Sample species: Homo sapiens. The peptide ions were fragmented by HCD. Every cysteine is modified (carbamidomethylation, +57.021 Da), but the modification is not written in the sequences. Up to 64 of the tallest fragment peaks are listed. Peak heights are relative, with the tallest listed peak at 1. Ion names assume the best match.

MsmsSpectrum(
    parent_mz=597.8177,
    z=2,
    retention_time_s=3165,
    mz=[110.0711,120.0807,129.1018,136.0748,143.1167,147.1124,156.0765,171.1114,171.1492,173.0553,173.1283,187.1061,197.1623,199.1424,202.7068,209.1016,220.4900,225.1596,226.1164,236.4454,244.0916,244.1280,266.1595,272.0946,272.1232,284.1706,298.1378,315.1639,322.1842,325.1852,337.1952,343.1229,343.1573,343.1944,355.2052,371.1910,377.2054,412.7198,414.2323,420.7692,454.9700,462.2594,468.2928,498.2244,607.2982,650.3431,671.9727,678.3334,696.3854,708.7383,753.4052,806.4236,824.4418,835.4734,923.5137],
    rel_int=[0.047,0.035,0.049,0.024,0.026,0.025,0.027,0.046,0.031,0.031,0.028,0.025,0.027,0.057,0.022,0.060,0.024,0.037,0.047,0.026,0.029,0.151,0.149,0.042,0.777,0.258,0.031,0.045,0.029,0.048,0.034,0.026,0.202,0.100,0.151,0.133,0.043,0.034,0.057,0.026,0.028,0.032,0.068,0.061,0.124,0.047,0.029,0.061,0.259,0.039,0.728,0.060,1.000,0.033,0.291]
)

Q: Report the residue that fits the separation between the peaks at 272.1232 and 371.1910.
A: Measured gap 99.0678 versus residue mass 99.0684: a match to valine (V).

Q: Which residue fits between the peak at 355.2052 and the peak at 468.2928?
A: The match is leucine or isoleucine (L/I): gap 113.0876, residue mass 113.0841.

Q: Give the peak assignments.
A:
- y1+, 147.1124
- y2+, 284.1706
- y3+, 355.2052
- y4+, 468.2928
- y6+, 696.3854
- y7+, 753.4052
- y7++, 377.2054
- y8+, 824.4418
- y9+, 923.5137
- y9++, 462.2594
- b2+, 173.0553
- b3+, 272.1232
- b4+, 371.1910
- y1-H2O+, 129.1018
- y2-H2O+, 266.1595
- y3-H2O+, 337.1952
- a3+, 244.1280
- a4+, 343.1944
- VA-CO internal, 143.1167
- VA internal, 171.1114
- VV-CO internal, 171.1492
- VV internal, 199.1424
- AH internal, 209.1016
- AGP internal, 226.1164
- LAH internal, 322.1842
- VAGP internal, 325.1852
- Imm-H, 110.0711

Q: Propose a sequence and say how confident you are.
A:
  GDVVAGPMLAHK, 99%